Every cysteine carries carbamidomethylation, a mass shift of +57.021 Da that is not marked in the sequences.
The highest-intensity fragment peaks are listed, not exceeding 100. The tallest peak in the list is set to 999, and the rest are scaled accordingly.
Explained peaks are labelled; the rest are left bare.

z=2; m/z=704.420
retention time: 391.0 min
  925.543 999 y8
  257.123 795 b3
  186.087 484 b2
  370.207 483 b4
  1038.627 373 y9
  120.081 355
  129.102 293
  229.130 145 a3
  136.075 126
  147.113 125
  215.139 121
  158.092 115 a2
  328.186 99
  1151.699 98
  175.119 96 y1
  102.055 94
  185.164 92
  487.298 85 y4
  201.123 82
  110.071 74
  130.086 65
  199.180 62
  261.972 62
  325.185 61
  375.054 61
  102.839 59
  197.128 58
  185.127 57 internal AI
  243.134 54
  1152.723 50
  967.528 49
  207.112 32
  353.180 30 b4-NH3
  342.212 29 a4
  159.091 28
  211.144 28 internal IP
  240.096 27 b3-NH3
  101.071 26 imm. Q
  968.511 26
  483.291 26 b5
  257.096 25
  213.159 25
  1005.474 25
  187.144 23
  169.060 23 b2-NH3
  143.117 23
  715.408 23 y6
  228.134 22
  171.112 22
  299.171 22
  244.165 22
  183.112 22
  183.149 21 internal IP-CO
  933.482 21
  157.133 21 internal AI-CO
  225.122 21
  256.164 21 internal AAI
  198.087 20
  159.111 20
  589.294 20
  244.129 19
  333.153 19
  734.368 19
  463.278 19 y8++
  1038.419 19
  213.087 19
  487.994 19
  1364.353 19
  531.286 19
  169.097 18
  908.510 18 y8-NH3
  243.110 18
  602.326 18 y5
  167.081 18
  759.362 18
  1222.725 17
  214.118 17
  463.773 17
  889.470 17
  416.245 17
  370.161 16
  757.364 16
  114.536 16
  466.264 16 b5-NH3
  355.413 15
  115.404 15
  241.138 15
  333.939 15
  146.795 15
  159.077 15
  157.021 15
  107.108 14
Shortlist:
* NAAIIPLLDLAQR	99%
Formula: C63H110N18O18
Matched intensity: 57%
Cleavages seen: 8 of 12
Source protein: NADH dehydrogenase [ubiquinone] flavoprotein 2, mitochondrial (TRIADDRAFT_24589, B3RVX4)
Order not fixed by the main ion series: N1-A2, P6-L7, L10-Q12

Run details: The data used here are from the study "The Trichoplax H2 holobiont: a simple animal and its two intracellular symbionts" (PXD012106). The sample under study is from Trichoplax sp. H2. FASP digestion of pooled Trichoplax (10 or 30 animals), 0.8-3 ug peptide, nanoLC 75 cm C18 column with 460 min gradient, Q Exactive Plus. The sample: material: whole animals. The enzyme used for digestion was trypsin. Spectra were acquired by HCD fragmentation.